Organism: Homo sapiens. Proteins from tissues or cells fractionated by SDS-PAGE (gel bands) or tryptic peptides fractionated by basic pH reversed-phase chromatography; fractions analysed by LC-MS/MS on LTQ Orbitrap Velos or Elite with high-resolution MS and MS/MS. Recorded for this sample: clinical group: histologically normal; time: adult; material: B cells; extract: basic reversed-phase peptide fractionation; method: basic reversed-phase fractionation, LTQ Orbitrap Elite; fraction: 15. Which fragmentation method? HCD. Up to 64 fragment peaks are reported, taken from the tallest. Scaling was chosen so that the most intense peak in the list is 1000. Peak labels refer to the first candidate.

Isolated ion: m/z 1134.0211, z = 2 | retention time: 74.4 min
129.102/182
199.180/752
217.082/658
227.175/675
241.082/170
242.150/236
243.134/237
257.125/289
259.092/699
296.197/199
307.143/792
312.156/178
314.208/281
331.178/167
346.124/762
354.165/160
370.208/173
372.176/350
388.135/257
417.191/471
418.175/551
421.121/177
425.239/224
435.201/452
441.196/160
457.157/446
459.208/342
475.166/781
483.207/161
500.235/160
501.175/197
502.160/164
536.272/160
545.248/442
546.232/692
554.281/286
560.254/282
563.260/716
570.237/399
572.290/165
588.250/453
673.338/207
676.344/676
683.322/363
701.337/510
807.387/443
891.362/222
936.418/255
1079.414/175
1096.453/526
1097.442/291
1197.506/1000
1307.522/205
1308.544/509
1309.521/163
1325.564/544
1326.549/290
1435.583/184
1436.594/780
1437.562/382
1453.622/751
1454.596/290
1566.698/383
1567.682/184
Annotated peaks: 307.143 -> y2 +C[Carbamidomethyl]K, 435.201 -> y3 +Q, 563.260 -> y4 +Q, 676.344 -> y5 +L, 807.387 -> y6 +M, 936.418 -> y7 +E, 1096.453 -> y8 +C[Carbamidomethyl], 1197.506 -> y9 +T, 1325.564 -> y10 +Q, 1453.622 -> y11 +Q, 1566.698 -> y12 +I, 227.175 -> b2 +LL, 314.208 -> b3 +S, 572.290 -> b5 +EE, 701.337 -> b6 +E, 129.102 -> y1-H2O, 417.191 -> y3-H2O, 418.175 -> y3-NH3, 545.248 -> y4-H2O, 546.232 -> y4-NH3, 1308.544 -> y10-NH3, 1436.594 -> y11-NH3, 296.197 -> b3-H2O, 425.239 -> b4-H2O, 554.281 -> b5-H2O, 683.322 -> b6-H2O, 199.180 -> a2, 673.338 -> a6, 217.082 -> internal SE, 241.082 -> internal EE-H2O, 242.150 -> internal IQ, 243.134 -> internal EI, 257.125 -> internal QQ, 259.092 -> internal EE, 346.124 -> internal SEE, 354.165 -> internal EEI-H2O, 370.208 -> internal IQQ, 372.176 -> internal EEI, 388.135 -> internal EEE, 421.121 -> internal C[Carbamidomethyl]EM, 459.208 -> internal LSEE, 475.166 -> internal SEEE, 500.235 -> internal EEIQ
Best candidate: LLSEEEIQQTC[Carbamidomethyl]EMLQQC[Carbamidomethyl]K (near certain)
Molecular formula: C92H155N25O35S3
Calculated monoisotopic mass: 2266.0280 Da
Precursor error: -0.1 ppm
Bonds covered: 14 of 17
Neutral mass: 2266.028 Da